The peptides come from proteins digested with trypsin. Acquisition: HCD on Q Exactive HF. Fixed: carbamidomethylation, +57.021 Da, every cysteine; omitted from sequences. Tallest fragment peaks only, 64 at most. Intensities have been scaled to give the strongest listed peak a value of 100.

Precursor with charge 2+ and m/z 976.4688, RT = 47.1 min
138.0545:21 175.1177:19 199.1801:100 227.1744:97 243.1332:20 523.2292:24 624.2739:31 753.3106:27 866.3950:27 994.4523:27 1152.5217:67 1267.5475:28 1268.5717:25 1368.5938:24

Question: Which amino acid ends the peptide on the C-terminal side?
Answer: Residue: arginine (R).

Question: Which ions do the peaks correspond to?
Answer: 175.1177 [y1 +R]; 523.2292 [y4 +SCT]; 624.2739 [y5 +T]; 753.3106 [y6 +E]; 866.3950 [y7 +L]; 994.4523 [y8 +Q]; 1152.5217 [y10 +GT]; 1267.5475 [y11 +D]; 1368.5938 [y12 +T]; 227.1744 [b2 +LI]; 199.1801 [a2]; 243.1332 [LE internal]

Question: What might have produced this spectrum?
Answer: LILEDTDGTQLETSCTR (confident, 99%)

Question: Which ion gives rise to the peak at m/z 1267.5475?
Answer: For m/z 1267.5475, the assignment is y11: the last 11 residues (DGTQLETSCTR), charge 1+.

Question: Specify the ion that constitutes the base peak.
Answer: The peak at m/z 199.1801 is a2: the first 2 residues (LI), charge 1+, minus CO.

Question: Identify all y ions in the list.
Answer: y1, y4, y5, y6, y7, y8, y10, y11 and y12.